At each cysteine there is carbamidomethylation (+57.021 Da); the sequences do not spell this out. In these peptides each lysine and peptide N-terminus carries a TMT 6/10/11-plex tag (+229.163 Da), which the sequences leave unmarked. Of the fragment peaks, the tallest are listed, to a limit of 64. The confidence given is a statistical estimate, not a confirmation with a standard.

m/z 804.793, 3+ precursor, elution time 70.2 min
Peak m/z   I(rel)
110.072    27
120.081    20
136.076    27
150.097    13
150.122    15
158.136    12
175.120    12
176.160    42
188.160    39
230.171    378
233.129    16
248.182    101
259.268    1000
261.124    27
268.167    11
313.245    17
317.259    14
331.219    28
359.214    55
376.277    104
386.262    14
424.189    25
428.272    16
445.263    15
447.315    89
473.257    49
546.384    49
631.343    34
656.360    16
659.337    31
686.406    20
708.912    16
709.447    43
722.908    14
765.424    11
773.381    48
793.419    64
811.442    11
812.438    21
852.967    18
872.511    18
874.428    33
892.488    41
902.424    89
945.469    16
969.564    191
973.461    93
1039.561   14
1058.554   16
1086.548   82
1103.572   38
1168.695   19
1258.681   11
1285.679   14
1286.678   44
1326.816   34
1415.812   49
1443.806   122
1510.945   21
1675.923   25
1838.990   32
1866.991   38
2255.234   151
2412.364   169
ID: ENWNEALKPYYVAK
Posterior probability: 0.99
Competing matches: none found
Mods: only the fixed ones | Elemental formula: C105[13C]12H177N22[15N]3O29 | Calculated mass: 2411.3458 Da | Explained intensity: 50% | Bonds covered: 13 of 13 | Species: Bacillus subtilis | Residues the ladder does not order: none
Explained peaks: Y immonium = 136.08, intact tag = 230.17, a1 = 331.22, b1 = 359.21, y1 = 376.28, internal-PYY = 424.19, a2 = 445.26, y2 = 447.32, b2 = 473.26, y3 = 546.38, a3 = 631.34, b3 = 659.34, y4 = 709.45, b4 = 773.38, y5 = 872.51, a5 = 874.43, b5 = 902.42, a6 = 945.47, y6 = 969.56, b6 = 973.46, a7 = 1058.55, b7 = 1086.55, y7 = 1326.82, a8 = 1415.81, b8 = 1443.81, y9 = 1510.95, a11 = 1838.99, b11 = 1866.99, precursor = 2412.36

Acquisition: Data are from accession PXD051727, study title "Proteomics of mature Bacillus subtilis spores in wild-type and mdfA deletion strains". The sample originates from Bacillus subtilis PY79. Conditions of this sample: strain: PY79; material: mature spores; extract: high pH reversed-phase peptide fraction; fraction: 6. Protease for the digest: trypsin. Mass spectrometer: Orbitrap Fusion.